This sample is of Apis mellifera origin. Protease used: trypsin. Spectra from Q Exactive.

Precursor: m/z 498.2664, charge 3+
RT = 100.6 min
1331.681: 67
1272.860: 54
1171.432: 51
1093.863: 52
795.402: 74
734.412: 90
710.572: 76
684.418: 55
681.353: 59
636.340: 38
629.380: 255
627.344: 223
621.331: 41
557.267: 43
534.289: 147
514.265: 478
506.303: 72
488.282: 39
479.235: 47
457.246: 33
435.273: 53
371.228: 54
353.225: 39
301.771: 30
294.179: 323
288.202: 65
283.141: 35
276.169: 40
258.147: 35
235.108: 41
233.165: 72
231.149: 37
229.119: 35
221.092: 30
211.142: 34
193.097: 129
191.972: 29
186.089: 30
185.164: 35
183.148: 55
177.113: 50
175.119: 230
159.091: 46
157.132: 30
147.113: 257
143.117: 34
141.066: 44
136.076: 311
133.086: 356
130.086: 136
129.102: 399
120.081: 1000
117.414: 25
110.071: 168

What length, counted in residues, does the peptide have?
Peptide length = 12 residues.

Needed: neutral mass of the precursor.
The calculation (m/z − 1.00728) × 3 returns 1491.777 Da.

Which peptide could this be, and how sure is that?
KIEYFNALGYFK (confidence 99%)

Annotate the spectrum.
{"120.08": "immonium F", "514.27": "y4", "129.10": "y1-H2O", "294.18": "y2", "136.08": "immonium Y", "147.11": "y1", "627.34": "y5", "534.29": "b4", "130.09": "y1-NH3", "193.10": "GY-CO internal", "795.40": "b6", "681.35": "b5", "371.23": "b3", "177.11": "b3-H2O 2+", "276.17": "y2-H2O", "457.25": "y3", "186.09": "NA internal", "221.09": "GY internal"}

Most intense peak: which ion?
The identity of the m/z 120.081 peak is immonium F: the immonium ion of phenylalanine.

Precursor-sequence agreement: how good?
The expected m/z is 498.2660, making the error +0.8 ppm.

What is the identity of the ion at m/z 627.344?
Assignment for m/z 627.344: y5, i.e. the last 5 residues (LGYFK), charge 1+.

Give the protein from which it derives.
thioredoxin-disulfide reductase (NADPH) (Trxr-1, A0A7M6W8H4), residues 167 to 178.